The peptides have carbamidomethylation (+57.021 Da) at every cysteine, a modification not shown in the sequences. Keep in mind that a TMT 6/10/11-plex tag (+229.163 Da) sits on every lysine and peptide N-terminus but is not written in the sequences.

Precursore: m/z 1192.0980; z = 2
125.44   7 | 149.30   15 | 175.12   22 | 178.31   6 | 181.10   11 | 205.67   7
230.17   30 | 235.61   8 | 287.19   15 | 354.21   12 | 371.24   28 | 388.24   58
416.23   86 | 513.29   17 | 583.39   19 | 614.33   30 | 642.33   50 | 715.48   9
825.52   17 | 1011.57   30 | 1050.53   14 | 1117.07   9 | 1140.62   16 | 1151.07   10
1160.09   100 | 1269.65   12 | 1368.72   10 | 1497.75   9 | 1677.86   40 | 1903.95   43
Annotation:
m/z 175.12: y1
m/z 371.24: y3
m/z 583.39: y5
m/z 825.52: y7
m/z 1011.57: y9
m/z 1140.62: y10
m/z 1269.65: y11
m/z 1368.72: y12
m/z 1497.75: y13
m/z 287.19: b1
m/z 416.23: b2
m/z 513.29: b3
m/z 642.33: b4
m/z 354.21: y3-NH3
m/z 1677.86: y15-CH4SO
m/z 1903.95: y17-CH4SO
m/z 1050.53: b8-CH4SO
m/z 388.24: a2
m/z 614.33: a4
m/z 1160.09: precursor-CH4SO++
m/z 230.17: intact tag
Possible peptides:
  GEPEPM[Oxidation]EVEEGELEIVPVR, very strong, 99%
Mods: oxidation on M6; Chemical formula: C100[13C]4H168N23[15N]O37S; Calculated monoisotopic mass: 2382.1827 Da; Intensity explained: 89%; Bond coverage: 13 of 18; Residues whose order the peaks leave open: P5-M6, G11-E12, L13-E14, I15-V16, P17-V18

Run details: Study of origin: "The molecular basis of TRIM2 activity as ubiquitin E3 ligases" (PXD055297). The study's record names Homo sapiens and Mus musculus. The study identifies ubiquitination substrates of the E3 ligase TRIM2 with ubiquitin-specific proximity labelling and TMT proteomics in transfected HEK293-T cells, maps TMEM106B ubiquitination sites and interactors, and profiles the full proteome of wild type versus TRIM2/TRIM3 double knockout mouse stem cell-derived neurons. The protease used was trypsin. The spectra were recorded with HCD fragmentation.